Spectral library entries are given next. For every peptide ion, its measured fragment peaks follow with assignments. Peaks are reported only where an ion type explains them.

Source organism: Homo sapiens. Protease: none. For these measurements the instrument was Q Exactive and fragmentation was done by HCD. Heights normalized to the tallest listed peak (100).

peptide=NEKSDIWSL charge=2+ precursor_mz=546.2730
<pre>
(84.045,9.6) immonium E-H2O
(84.081,16.0) immonium K-NH3
(86.097,100.0) immonium L/I
(102.055,12.1) immonium E
(132.102,49.8) y1
(159.092,36.7) immonium W
(201.123,9.9) y2-H2O
(216.098,4.2) a2
(219.134,55.9) y2
(574.247,9.4) b5
(687.330,22.7) b6
(848.453,4.3) y7
(873.408,10.7) b7
</pre>
Confidence in the match: 0.99

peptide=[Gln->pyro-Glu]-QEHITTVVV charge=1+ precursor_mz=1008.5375
<pre>
(72.081,5.9) immonium V
(86.097,11.7) immonium L/I
(110.072,4.3) immonium H
(350.146,3.7) a3
(378.140,35.8) b3
(463.230,24.0) a4
(491.225,56.4) b4
(574.263,13.8) b5-H2O
(592.274,45.8) b5
(665.329,3.7) a6
(675.308,65.1) b6-H2O
(693.319,29.9) b6
(764.396,10.7) a7
(774.377,100.0) b7-H2O
(792.386,31.3) b7
(873.454,4.5) b8-H2O
(891.457,43.0) b8
(991.502,4.1) parent-NH3
</pre>
Confidence in the match: 0.99

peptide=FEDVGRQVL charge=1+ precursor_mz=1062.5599
<pre>
(86.097,7.5) immonium L/I
(120.081,3.9) immonium F
(277.118,1.6) b2
(572.350,3.0) y5
(671.420,100.0) y6
(704.334,13.1) b6
(769.418,1.7) y7-NH3
(786.449,16.6) y7
(815.372,4.0) b7-NH3
(832.395,4.8) b7
(903.467,4.3) a8
(914.440,5.1) b8-NH3
(931.463,9.4) b8
</pre>
Confidence in the match: 0.99

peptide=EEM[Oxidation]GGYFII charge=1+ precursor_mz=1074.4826
<pre>
(86.097,27.1) immonium L/I
(120.081,14.7) immonium F
(136.076,10.2) immonium Y
(262.086,8.3) int. M[Oxidation]GG
(368.162,6.4) int. GYF
(406.123,8.9) b3
(425.148,6.3) int. M[Oxidation]GGY
(445.138,16.1) b4-H2O
(502.161,100.0) b5-H2O
(520.176,13.3) b5
(619.234,16.7) b6-CH4SO
(655.238,17.7) a6
(665.222,50.5) b6-H2O
(683.239,32.3) b6
(766.304,23.8) b7-CH4SO
(802.308,15.3) a7
(812.290,24.6) b7-H2O
(830.299,32.1) b7
(879.384,15.1) b8-CH4SO
(925.387,6.2) b8-H2O
(943.385,12.4) b8
</pre>
Confidence in the match: 0.99

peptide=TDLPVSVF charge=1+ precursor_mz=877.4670
<pre>
(70.066,23.9) immonium P
(72.082,10.1) immonium V
(86.097,37.8) immonium L/I
(120.081,6.3) immonium F
(166.086,5.4) y1
(217.082,12.8) b2
(266.150,37.5) int. PVS-H2O
(284.160,49.0) int. PVS
(310.212,11.5) int. LPV
(326.170,5.3) int. DLP
(330.166,27.6) b3
(352.187,9.2) y3
(383.229,38.1) int. PVSV
(397.245,5.9) int. LPVS
(425.239,6.1) int. DLPV
(427.219,41.7) b4
(508.278,6.0) b5-H2O
(526.287,26.6) b5
(530.298,6.0) y5-H2O
(548.308,100.0) y5
(585.325,6.0) a6
(595.309,26.6) b6-H2O
(613.319,18.6) b6
(661.393,9.0) y6
(684.393,10.4) a7
(694.377,28.1) b7-H2O
(712.387,15.6) b7
</pre>
Confidence in the match: 0.99

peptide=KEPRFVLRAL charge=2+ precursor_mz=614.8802
<pre>
(86.097,19.4) immonium L/I
(102.055,3.1) immonium E
(120.081,4.4) immonium F
(132.102,7.5) y1
(203.139,2.0) y2
(240.134,5.3) b2-H2O
(258.144,1.6) b2
(477.799,3.5) y8-NH3 2+
(486.311,100.0) y8 2+
(505.303,1.5) b8-NH3 2+
(511.297,1.1) b4
(513.813,8.1) b8 2+
(540.820,1.5) b9-NH3 2+
(549.333,2.2) b9 2+
(550.832,2.2) y9 2+
(606.368,18.8) parent-NH3 2+
(718.460,3.9) y6
(954.590,6.5) y8-NH3
(1083.634,1.8) y9-NH3
</pre>
Confidence in the match: 0.99